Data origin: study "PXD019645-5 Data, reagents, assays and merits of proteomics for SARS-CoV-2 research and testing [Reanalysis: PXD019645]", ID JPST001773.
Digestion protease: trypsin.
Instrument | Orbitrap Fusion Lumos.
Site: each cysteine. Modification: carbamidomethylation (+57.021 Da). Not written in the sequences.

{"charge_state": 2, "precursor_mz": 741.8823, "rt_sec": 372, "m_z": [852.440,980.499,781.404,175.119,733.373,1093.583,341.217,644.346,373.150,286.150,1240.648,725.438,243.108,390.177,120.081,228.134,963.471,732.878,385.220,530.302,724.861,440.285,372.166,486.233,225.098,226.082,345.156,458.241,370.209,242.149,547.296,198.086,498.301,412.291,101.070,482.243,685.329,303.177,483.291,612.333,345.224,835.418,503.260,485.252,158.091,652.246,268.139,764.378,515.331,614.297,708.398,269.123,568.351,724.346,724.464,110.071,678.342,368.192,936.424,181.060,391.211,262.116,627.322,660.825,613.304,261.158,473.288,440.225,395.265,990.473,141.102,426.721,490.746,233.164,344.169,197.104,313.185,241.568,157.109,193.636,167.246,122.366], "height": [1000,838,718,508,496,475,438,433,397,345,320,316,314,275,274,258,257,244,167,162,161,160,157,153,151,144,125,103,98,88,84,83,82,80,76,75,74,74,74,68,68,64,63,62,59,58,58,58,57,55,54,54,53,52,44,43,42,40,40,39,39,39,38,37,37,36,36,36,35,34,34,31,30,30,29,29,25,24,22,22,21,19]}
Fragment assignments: 175.119: y1+; 345.224: y3+; 473.288: y4+; 530.302: y5+; 644.346: y6+; 781.404: y7+; 391.211: y7++; 852.440: y8+; 426.721: y8++; 980.499: y9+; 1093.583: y10+; 547.296: y10++; 1240.648: y11+; 243.108: b2+; 390.177: b3+; 503.260: b4+; 157.109: y1-H2O+; 158.091: y1-NH3+; 627.322: y6-NH3+; 764.378: y7-NH3+; 835.418: y8-NH3+; 963.471: y9-NH3+; 482.243: y9-NH3++; 225.098: b2-H2O+; 226.082: b2-NH3+; 372.166: b3-H2O+; 373.150: b3-NH3+; 485.252: b4-H2O+; 486.233: b4-NH3+; 613.304: b5-H2O+; 614.297: b5-NH3+; 685.329: b6-NH3+; 936.424: b8-NH3+; 101.070: a1+; 732.878: parent-H2O++; 733.373: parent-NH3++; 233.164: internal-FL-CO; 242.149: internal-LQ; 261.158: internal-FL; 262.116: internal-NF; 313.185: internal-LQA; 110.071: imm H; 120.081: imm F
Match: QNFLQAHNGQGLR
Confidence in the match: 0.99
Modified residues: none
Monoisotopic mass: 1481.7488 Da
Matched intensity: 71%
Bond coverage: 10 of 12
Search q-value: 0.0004
Observed mass: 1481.750 Da
Stretches of unproven order: Q1-N2, G11-L12